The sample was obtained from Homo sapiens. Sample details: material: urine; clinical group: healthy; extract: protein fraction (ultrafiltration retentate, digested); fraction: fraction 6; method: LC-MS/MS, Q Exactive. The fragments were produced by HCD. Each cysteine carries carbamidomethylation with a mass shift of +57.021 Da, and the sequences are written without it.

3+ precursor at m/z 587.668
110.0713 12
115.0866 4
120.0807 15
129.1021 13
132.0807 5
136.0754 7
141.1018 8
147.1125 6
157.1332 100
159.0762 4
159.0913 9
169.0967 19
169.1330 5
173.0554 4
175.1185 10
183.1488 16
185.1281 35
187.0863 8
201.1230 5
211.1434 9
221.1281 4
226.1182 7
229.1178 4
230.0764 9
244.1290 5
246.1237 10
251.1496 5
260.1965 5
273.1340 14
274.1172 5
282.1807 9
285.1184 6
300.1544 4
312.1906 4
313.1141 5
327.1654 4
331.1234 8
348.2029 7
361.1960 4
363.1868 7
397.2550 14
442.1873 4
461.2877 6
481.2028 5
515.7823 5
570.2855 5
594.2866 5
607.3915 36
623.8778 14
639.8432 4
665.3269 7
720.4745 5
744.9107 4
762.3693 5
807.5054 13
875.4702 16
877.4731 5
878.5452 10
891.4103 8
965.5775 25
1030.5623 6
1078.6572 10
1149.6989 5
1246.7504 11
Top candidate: ALDGGTPALSASLPIHIK
ID confidence: 99%
Next best: n/a
Chemical formula: C79H133N21O24; Theoretical neutral mass: 1759.9832 Da; Taxon: Homo sapiens
Explained peaks: 110.0713 -> imm H, 129.1021 -> y1-18, 141.1018 -> int. PA-28, 147.1125 -> y1, 157.1332 -> a2, 159.0762 -> int. GT, 169.0967 -> int. PA, 173.0554 -> int. DG, 183.1488 -> int. LP-28, 185.1281 -> b2, 201.1230 -> int. LS, 211.1434 -> int. LP, 229.1178 -> int. LD, 230.0764 -> int. DGG, 251.1496 -> int. IH, 260.1965 -> y2, 282.1807 -> int. PAL, 300.1544 -> b3, 327.1654 -> int. GTPA, 331.1234 -> int. DGGT, 348.2029 -> int. PIH, 397.2550 -> y3, 461.2877 -> int. LPIH, 594.2866 -> b7-18, 607.3915 -> y5, 623.8778 -> y12(2+), 665.3269 -> b8-18, 720.4745 -> y6, 807.5054 -> y7, 878.5452 -> y8, 965.5775 -> y9, 1078.6572 -> y10, 1149.6989 -> y11, 1246.7504 -> y12